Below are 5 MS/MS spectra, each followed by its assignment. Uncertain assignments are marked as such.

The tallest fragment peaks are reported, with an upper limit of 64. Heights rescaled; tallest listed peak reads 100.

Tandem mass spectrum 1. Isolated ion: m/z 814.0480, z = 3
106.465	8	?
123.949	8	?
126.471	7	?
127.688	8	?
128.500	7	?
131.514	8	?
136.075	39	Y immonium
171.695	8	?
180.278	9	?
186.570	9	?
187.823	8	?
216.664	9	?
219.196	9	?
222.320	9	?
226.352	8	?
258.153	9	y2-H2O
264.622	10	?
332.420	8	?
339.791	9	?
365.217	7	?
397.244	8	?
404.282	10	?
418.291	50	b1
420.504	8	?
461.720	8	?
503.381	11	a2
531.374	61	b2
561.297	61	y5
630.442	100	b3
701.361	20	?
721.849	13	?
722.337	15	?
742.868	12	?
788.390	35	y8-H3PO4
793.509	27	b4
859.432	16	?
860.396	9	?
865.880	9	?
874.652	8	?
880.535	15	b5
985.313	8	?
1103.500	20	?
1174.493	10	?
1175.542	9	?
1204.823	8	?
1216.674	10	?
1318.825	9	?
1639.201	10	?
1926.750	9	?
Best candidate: (+304.21)-ILVYSC(+57.02)QADEASGT(+79.97)PTSTR [95%]
Mass error: -3.0 ppm
Cleavages seen: 6 of 18
Protein: Damage-specific DNA binding protein 1 (DDB1, B7G6V5)
Order not fixed by the main ion series: C6-T14, P15-R19

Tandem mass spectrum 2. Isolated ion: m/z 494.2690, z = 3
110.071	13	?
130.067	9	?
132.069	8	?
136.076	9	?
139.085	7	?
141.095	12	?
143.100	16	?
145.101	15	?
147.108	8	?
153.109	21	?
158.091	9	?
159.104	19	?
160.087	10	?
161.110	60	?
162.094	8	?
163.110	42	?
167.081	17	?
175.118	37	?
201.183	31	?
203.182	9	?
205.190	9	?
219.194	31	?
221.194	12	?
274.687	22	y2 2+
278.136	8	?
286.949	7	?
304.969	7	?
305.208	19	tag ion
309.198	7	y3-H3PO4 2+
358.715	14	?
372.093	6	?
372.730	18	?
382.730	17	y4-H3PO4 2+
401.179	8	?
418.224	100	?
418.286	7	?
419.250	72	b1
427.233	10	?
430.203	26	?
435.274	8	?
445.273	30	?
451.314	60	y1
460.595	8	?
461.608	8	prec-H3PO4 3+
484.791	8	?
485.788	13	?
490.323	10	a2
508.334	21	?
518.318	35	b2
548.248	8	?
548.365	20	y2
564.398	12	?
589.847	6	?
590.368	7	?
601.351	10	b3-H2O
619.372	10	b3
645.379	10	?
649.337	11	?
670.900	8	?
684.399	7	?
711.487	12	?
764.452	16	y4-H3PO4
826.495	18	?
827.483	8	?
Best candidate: (+304.21)-NVTFS(+79.97)PK(+304.21) [80%]; else something else [20%]

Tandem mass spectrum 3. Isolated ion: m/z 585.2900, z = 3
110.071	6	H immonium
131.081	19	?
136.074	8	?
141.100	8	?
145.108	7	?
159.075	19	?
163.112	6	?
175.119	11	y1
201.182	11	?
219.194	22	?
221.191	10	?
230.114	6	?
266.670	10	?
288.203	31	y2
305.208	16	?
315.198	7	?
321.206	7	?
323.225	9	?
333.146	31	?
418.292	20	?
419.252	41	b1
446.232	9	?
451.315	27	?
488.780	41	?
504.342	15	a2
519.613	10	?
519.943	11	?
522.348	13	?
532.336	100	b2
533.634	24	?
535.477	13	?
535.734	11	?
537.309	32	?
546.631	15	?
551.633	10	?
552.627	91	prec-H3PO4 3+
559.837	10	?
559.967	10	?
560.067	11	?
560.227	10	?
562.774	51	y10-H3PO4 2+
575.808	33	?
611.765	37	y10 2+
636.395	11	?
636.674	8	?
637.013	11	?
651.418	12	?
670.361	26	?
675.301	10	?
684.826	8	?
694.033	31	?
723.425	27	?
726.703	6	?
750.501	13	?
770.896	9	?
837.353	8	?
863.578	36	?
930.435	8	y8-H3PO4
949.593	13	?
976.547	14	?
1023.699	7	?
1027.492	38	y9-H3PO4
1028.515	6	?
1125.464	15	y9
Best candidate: (+304.21)-NLPPSFSS(+79.97)HDLR [35%]; else (+304.21)-NLPPSFS(+79.97)SHDLR [25%]; else something else [40%]
The peaks do not settle the modification site.

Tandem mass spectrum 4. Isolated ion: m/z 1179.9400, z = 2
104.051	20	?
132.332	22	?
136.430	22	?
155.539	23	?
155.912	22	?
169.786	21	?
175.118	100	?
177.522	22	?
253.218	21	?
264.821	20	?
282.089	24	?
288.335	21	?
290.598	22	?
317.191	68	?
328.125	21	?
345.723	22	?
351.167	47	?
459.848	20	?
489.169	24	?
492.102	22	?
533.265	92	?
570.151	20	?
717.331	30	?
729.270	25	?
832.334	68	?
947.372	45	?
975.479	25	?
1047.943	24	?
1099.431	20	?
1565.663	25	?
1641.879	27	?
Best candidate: unidentified

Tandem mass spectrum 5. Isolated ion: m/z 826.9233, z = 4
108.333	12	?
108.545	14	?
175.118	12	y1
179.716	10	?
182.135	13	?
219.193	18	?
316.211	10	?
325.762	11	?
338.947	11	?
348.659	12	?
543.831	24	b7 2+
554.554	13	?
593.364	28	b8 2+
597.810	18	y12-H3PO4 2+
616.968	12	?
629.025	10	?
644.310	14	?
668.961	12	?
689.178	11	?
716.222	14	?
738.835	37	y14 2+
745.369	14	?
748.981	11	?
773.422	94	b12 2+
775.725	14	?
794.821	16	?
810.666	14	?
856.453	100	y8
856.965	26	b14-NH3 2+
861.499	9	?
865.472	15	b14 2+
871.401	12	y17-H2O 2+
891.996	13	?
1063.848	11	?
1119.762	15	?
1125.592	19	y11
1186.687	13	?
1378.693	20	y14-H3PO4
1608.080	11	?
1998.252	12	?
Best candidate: (+304.21)-RLQVDVAVGSTDPSVPSS(+79.97)PTAPSPTTTPR [85%]; else something else [15%]
Mass error: -0.4 ppm
Cleavages seen: 8 of 28
Protein: E3 ubiquitin-protein ligase (PHATRDRAFT_37731, B7G3L2)
Order not fixed by the main ion series: R1-A7, G9-D12, P13-S14, P16-S18, P19-A21, P22-P28

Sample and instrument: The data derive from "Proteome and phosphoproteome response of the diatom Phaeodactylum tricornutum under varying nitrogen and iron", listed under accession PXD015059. Origin (species): Phaeodactylum tricornutum. Protease used: trypsin. Acquired on LTQ Orbitrap Velos.